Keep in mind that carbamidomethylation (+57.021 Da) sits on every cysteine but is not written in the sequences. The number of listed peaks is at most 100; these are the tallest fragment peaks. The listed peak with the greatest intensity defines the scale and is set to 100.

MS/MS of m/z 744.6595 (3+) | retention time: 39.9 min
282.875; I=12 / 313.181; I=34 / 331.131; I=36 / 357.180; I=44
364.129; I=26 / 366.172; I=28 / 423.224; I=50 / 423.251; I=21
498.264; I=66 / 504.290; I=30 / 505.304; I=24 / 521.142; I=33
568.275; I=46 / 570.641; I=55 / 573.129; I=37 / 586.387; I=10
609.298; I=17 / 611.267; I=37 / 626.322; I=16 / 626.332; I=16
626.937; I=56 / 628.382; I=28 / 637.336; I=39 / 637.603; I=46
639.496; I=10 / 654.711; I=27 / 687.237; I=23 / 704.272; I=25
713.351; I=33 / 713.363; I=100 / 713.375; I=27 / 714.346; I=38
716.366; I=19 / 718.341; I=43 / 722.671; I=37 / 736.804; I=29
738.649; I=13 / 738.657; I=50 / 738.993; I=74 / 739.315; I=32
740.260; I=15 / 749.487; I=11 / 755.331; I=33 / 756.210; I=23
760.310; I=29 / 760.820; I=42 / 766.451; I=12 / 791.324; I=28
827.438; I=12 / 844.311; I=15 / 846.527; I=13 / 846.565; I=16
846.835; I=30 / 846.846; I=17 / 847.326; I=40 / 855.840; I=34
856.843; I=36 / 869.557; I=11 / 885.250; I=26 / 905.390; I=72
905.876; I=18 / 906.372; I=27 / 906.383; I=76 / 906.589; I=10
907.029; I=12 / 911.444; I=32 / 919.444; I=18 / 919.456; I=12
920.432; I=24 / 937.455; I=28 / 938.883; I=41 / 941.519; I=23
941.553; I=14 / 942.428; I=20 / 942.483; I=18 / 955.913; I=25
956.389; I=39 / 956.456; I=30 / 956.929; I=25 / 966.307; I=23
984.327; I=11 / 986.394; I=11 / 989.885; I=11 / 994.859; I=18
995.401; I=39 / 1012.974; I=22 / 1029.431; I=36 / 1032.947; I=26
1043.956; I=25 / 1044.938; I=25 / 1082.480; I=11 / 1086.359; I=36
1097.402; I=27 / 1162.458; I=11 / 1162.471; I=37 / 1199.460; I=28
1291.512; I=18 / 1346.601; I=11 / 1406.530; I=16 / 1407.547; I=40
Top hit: (pyro)-QPLTVEHMY(ph)EDISQDHVK [99%]
Elemental formula: C94H143N24O35PS; Monoisotopic mass: 2230.9606 Da; Error: -1.8 ppm; From protein: Ubiquitin-like-conjugating enzyme ATG3 (ATG3, Q9NT62); Taxon: Homo sapiens; Measured neutral mass: 2230.957 Da; Stretches of unproven order: Q1-L3, H7-M8, D15-K18
Interpreted peaks: y6(2+) = 357.18; b4 = 423.22; y4 = 498.26; b5-H2O = 504.29; y5-NH3 = 609.30; y5 = 626.32; y15(3+) = 637.60; y6 = 713.36; p-H2O(3+) = 738.66; p-NH3(3+) = 738.99; b12(2+) = 760.31; y12(2+) = 791.32; y13-H2O(2+) = 846.84; y13-NH3(2+) = 847.33; y13(2+) = 855.84; y14(2+) = 905.39; b8 = 919.44; y15(2+) = 955.91; b9 = 1162.46; b10 = 1291.51; b11 = 1406.53

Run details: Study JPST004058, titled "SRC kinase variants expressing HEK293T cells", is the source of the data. Sample: Homo sapiens. Experimental condition: strain: HEK293T; material: cell lysate; extract: TiO2 phosphopeptide enrichment. Peptides were produced with trypsin as the protease.